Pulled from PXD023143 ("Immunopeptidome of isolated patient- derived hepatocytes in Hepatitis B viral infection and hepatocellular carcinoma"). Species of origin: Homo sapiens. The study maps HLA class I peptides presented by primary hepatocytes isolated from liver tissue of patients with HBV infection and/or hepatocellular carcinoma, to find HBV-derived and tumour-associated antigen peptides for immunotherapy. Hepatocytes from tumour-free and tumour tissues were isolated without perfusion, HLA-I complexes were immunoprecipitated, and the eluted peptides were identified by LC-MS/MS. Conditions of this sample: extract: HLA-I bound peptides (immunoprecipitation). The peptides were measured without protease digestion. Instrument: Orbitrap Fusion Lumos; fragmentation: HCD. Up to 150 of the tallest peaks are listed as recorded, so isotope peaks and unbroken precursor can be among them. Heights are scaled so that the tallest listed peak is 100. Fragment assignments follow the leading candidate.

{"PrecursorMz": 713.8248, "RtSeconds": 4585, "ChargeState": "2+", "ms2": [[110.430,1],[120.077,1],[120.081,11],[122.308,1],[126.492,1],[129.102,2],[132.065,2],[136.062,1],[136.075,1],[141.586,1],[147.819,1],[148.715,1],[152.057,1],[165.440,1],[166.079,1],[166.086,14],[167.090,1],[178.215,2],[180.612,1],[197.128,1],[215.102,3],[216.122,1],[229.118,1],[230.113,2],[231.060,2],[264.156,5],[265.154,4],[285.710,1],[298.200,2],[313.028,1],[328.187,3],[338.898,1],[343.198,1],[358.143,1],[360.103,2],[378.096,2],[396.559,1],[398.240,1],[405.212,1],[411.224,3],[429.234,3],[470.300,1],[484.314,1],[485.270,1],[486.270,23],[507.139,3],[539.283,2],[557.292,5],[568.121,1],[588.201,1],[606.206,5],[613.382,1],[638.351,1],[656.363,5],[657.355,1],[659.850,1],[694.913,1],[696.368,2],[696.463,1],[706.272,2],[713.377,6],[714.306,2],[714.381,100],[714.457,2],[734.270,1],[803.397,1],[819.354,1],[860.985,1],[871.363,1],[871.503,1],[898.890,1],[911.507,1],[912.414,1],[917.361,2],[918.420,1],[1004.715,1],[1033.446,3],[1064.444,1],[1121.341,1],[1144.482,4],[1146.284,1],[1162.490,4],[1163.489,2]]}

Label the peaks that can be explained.
166.086 = y(1); 265.154 = y(2); 215.102 = b(2); 328.187 = b(3); 429.234 = b(4); 557.292 = b(5); 656.363 = b(6); 803.397 = b(7); 918.420 = b(8); 1033.446 = b(9); 1162.490 = b(10); 411.224 = b(4)-H2O; 539.283 = b(5)-H2O; 638.351 = b(6)-H2O; 1144.482 = b(10)-H2O; 343.198 = int(LTQ); 360.103 = int(DDE); 378.096 = int(M(ox)DD); 507.139 = int(M(ox)DDE); 120.081 = immonium F; 167.090 = y(1) 13C; 1163.489 = b(10) 13C

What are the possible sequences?
VDLTQVM(ox)DDEVF
Chance of being right: 99%
Other possibilities: n/a

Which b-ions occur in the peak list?
b2, b3, b4, b5, b6, b7, b8, b9 and b10.

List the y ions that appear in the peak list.
y1 and y2.

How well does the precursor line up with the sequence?
That is an error of +1.2 ppm, since the calculated m/z is 713.8240.